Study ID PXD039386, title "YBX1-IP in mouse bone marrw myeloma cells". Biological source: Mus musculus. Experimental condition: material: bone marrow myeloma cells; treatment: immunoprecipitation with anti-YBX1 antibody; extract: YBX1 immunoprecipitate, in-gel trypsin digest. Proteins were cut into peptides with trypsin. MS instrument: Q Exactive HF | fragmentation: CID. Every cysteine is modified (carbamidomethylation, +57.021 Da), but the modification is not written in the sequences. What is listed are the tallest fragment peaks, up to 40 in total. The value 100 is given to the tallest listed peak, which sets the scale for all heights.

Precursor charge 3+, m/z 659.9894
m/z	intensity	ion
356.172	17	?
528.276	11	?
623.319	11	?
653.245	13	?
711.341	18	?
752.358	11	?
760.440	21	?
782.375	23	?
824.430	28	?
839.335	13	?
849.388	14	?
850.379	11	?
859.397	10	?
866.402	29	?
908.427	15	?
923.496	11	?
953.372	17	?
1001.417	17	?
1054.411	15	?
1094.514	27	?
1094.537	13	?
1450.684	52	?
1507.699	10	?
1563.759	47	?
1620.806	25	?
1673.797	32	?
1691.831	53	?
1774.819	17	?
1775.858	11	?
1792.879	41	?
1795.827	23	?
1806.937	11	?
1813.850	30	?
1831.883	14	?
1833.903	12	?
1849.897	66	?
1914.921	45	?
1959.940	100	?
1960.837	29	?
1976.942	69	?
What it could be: none found